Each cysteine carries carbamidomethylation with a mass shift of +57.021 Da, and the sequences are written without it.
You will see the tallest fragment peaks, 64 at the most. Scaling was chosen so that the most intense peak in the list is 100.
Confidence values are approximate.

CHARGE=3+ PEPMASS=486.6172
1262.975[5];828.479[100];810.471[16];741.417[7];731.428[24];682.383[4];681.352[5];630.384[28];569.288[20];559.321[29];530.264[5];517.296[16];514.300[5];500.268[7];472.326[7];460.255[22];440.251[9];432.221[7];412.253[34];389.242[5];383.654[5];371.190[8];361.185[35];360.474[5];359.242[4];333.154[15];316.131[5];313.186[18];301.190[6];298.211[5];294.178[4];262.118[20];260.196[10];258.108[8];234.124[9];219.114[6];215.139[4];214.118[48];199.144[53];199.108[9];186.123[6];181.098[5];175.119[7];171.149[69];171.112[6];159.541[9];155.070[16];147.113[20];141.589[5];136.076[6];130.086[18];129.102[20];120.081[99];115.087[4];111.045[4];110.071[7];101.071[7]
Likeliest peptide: VVVNFAPTIQEIK (secure)
PTMs: none; Calculated mass: 1456.8290 Da; Intensity explained: 87%; Cleavages seen: 11 of 12; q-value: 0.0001; Protein match: Neuronal growth regulator 1 (NEGR1, Q7Z3B1)
Fragment assignments: y7 = 828.479; immonium F = 120.081; a2 = 171.149; b2 = 199.144; int. VN = 214.118; int. VNF = 361.185; b4 = 412.253; b5 = 559.321; y5 = 630.384; y6 = 731.428; int. VVNF = 460.255; int. PTIQE = 569.288; y1 = 147.113; y1-18 = 129.102; int. NF = 262.118; int. VVN = 313.186; y1-17 = 130.086; y4 = 517.296; y7-18 = 810.471; int. NFA = 333.154; y2 = 260.196; int. NF-28 = 234.124; int. PT = 199.108; int. PTIQ = 440.251; int. IQE = 371.190; int. QE = 258.108; y4-17 = 500.268; int. VNFA = 432.221; immonium Q = 101.071; int. VN-28 = 186.123; int. PT-28 = 171.112; int. FA = 219.114; b3 = 298.211; int. PT-18 = 181.098; y3 = 389.242; int. TI = 215.139

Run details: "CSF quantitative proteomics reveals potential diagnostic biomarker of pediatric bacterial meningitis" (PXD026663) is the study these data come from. The sample originates from Homo sapiens. Sample conditions: material: cerebrospinal fluid. Protease: trypsin. Instrument for these spectra: Q Exactive. Multiply charged fragments may be listed at their singly charged m/z, since the data were charge-deconvoluted.